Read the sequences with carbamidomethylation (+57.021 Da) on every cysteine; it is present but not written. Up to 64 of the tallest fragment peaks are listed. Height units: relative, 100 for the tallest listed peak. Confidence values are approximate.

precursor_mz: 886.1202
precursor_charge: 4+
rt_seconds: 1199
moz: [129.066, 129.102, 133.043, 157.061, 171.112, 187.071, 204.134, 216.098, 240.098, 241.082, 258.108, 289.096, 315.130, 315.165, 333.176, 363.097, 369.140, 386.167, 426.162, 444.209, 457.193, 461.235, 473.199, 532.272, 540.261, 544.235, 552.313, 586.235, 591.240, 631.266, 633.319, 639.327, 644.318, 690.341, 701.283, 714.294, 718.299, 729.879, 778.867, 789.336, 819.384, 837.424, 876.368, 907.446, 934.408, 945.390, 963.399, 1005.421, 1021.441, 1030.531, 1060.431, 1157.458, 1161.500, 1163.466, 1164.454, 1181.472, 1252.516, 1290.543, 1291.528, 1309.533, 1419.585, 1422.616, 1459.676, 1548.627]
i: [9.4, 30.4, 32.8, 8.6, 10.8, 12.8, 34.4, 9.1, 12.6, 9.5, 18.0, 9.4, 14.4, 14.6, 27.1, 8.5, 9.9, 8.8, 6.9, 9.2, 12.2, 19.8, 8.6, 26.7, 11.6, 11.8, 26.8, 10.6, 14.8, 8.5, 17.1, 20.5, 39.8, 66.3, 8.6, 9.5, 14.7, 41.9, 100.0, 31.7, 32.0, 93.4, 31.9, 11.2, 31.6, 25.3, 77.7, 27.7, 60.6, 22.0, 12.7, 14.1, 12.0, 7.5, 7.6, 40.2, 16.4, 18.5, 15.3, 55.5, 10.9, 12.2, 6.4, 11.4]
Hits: {"KEGGGDSSASSPTEEEQEQGEIGACSDEGTAQEGK": 0.99}
Formula: C137H217N41O67S
Theoretical neutral mass: 3540.4554 Da
Precursor mass error: -1.1 ppm
Explained intensity: 68%
Cleavages seen: 24 of 34
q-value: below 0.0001
Protein match: MARCKS-related protein (MARCKSL1, P49006)
Position in protein: 110-144
Species: Homo sapiens
Stretches of unproven order: K1-G3, G4-D6, P12-T13, Q17-E21, G34-K35
Interpreted peaks:
204.134  y2
333.176  y3
461.235  y4
532.272  y5
633.319  y6
690.341  y7
819.384  y8
934.408  y9
1021.441  y10
1181.472  y11
591.240  y11++
1252.516  y12
1309.533  y13
1422.616  y14
315.165  b3
544.235  b6
631.266  b7
718.299  b8
789.336  b9
876.368  b10
963.399  b11
1161.500  b13
1290.543  b14
1419.585  b15
1548.627  b16
1060.431  b21++
129.102  y1-H2O
444.209  y4-NH3
1163.466  y11-H2O
1164.454  y11-NH3
1291.528  y13-H2O
386.167  b9-H2O++
945.390  b11-H2O
473.199  b11-H2O++
129.066  int GA
171.112  int IG
187.071  int EG
240.098  int EQ-H2O
258.108  int EQ
289.096  int GAC
315.130  int EQG
363.097  int CSD
457.193  int PTEE
586.235  int PTEEE
714.294  int PTEEEQ
133.043  imm C(cam)

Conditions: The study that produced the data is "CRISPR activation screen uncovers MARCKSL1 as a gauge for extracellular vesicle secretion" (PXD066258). Sample from Homo sapiens. The digest was prepared with trypsin. Fragmentation: HCD.